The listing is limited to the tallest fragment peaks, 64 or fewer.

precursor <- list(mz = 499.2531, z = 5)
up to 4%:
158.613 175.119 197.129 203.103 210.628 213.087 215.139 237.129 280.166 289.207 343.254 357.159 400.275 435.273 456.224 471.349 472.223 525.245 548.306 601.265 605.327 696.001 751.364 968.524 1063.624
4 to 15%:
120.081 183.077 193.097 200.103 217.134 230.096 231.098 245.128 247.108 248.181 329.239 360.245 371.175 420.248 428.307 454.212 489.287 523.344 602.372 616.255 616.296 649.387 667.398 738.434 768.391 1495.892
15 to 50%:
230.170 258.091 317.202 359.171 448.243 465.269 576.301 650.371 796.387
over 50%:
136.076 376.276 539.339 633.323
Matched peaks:
  376.276 y1 +K[TMT6plex]
  539.339 y2 +Y
  667.398 y3 +Q
  738.434 y4 +A
  968.524 y6 +TE
  317.202 b1 +[TMT6plex]-S
  448.243 b2 +M
  576.301 b3 +Q
  633.323 b4 +G
  796.387 b5 +Y
  649.387 y3-H2O
  650.371 y3-NH3
  616.296 b4-NH3
  289.207 a1
  420.248 a2
  548.306 a3
  605.327 a4
  768.391 a5
  197.129 int(LT-H2O)
  200.103 int(AQ)
  203.103 int(TE-CO)
  213.087 int(TE-H2O)
  215.139 int(LT)
  217.134 int(PF-CO)
  230.096 int(PC[Carbamidomethyl]-CO)
  231.098 int(TE)
  245.128 int(PF)
  258.091 int(PC[Carbamidomethyl])
  359.171 int(PFN)
  371.175 int(PC[Carbamidomethyl]L)
  456.224 int(PFNP)
  472.223 int(PC[Carbamidomethyl]LT)
  601.265 int(PC[Carbamidomethyl]LTE)
  616.255 int(PFNPC[Carbamidomethyl])
  120.081 immonium F
  136.076 immonium Y
  230.170 tag ion
Peptide matches: {"[TMT6plex]-SMQGYPFNPC[Carbamidomethyl]LTEAQYK[TMT6plex]": 0.99}
Mods: a TMT 6/10/11-plex tag on the N-terminus, carbamidomethylation on C10 and a TMT 6/10/11-plex tag on K17
Theoretical neutral mass: 2491.2281 Da
Error: +0.4 ppm
Matched intensity: 80%
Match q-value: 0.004
Neutral mass: 2491.229 Da
Residues whose order the peaks leave open: P6-L11, T12-E13

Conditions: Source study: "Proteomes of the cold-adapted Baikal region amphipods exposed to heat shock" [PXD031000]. enzyme=trypsin. Instrument: Q Exactive. Multiply charged fragments may be listed at their singly charged m/z, since the data were charge-deconvoluted.